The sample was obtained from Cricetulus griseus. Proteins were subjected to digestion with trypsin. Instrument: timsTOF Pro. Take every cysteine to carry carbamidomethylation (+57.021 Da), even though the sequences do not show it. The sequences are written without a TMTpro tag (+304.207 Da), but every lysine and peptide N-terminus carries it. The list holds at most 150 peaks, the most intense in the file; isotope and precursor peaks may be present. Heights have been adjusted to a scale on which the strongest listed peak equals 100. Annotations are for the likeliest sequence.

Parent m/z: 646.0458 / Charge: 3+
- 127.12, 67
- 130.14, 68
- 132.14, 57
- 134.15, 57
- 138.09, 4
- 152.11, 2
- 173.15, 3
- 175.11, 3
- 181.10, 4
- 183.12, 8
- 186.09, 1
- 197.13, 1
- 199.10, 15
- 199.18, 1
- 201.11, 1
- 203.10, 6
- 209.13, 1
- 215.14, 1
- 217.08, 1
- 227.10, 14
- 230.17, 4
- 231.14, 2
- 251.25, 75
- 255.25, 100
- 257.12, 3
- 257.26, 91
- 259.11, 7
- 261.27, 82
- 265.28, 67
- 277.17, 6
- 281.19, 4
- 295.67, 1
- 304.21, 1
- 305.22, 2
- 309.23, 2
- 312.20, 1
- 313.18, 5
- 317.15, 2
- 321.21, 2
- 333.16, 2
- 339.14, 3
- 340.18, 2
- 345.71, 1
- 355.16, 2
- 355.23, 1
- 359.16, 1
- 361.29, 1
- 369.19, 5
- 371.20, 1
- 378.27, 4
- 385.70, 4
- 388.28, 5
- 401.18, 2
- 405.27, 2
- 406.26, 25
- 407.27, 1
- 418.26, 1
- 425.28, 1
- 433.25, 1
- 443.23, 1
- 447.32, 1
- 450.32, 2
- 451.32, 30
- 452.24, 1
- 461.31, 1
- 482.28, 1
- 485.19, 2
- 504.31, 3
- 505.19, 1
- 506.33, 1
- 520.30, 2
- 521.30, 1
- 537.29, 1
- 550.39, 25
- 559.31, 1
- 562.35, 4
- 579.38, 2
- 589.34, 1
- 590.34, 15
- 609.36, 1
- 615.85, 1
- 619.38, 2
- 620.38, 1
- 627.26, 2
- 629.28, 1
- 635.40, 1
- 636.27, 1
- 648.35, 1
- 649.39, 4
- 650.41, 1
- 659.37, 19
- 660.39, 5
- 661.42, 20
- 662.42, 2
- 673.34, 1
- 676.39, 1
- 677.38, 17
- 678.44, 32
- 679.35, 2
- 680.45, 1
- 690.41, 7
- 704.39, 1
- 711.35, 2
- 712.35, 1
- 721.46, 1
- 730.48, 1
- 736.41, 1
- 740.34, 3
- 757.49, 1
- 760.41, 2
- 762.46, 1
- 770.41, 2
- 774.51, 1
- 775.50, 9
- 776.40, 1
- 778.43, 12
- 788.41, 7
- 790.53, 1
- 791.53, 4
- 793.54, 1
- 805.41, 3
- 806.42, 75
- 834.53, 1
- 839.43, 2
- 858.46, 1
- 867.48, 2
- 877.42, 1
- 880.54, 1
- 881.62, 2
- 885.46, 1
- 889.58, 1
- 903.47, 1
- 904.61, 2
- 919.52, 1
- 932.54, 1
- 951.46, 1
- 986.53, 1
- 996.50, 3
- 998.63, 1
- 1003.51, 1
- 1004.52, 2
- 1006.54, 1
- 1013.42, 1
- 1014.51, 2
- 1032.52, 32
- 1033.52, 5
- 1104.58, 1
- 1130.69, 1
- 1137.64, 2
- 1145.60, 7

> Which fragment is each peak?
ion	m/z
tag reporter	127.12
tag reporter	130.14
tag reporter	132.14
tag reporter	134.15
int. PEL	340.18
int. LIQ	355.23
a1	378.27
b1	406.26
b1 13C	407.27
y1	451.32
y2	550.39
a3	562.35
b3	590.34
int. PSSEPE	627.26
b4-H2O	659.37
y3-NH3	661.42
y3-NH3 13C	662.42
b4	677.38
y3	678.44
y4-NH3	774.51
a5	778.43
b5-H2O	788.41
y4	791.53
b5	806.42
b6-H2O	885.46
b6	903.47
y5	904.61
a7	1004.52
b7-H2O	1014.51
b7	1032.52
b7 13C	1033.52
y7	1130.69
b8	1145.60

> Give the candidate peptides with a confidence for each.
TPSSEPELIQVK
Est. probability: 99%

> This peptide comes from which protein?
Amino acid transporter (Slc1a5, A0A3L7H4J3), residues 503 to 514 (not unique: other genes encoding it, 1).

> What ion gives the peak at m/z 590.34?
m/z: 590.34 | Ion: b3 | Description: the first 3 residues (TPS), charge 1+